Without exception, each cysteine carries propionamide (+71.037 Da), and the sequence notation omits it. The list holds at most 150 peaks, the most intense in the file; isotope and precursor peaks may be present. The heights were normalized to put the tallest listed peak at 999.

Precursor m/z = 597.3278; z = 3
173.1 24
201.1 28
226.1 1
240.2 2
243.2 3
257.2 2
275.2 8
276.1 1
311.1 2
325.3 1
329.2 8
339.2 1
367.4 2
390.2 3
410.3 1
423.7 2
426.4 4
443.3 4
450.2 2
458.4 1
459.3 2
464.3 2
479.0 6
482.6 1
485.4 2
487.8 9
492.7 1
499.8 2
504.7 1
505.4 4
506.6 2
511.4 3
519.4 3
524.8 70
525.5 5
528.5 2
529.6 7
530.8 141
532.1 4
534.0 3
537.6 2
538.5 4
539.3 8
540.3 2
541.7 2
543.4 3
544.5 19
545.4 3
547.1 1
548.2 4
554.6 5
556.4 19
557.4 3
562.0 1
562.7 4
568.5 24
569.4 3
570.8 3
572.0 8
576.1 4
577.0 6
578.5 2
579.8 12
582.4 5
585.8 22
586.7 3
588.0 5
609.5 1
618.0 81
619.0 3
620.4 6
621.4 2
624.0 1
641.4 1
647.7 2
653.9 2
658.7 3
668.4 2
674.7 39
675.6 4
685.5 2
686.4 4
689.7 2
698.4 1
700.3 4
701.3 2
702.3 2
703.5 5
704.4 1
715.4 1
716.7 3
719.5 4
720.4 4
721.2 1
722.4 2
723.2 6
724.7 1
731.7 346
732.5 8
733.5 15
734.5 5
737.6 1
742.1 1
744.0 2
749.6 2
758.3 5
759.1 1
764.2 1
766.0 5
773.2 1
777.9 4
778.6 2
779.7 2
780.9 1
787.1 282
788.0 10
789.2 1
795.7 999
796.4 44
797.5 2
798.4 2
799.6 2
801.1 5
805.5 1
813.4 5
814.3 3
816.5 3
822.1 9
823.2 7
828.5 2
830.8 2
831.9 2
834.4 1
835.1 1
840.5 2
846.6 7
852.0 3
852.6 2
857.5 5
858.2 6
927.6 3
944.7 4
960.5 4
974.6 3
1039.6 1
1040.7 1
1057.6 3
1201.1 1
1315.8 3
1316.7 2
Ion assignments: y10^2 at 618.0, y11^2 at 674.7, y12^2 at 731.7, y13^2 at 795.7, y13^3 at 530.8, y14^3 at 568.5, b2 at 201.1, b10^2 at 585.8, y13-NH3^2 at 787.1, a2 at 173.1
Potential peptides: {"SLQNLFIQIIDDDKK": "90%"}
Mods: none | Chemical formula: C80H132N20O26 | Theoretical neutral mass: 1788.9622 Da | Precursor mass error: -0.3 ppm | Matched intensity: 77% | Backbone bonds with an ion: 6 of 14 | Neutral mass: 1788.962 Da

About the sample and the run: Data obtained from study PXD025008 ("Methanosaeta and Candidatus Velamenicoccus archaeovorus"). Conditions of this sample: run type: fraction series; organism: Methanosaeta and Candidatus Velamenicoccus archaeovorus (enrichment culture); material: cells; medium: methanogenic medium with limonene as carbon source; fraction: gel slice 10. Protease used: trypsin. Mass spectrometer: LTQ Orbitrap Velos. Fragmentation method: CID. Fragments were measured at unit resolution, so match them within 0.5 m/z.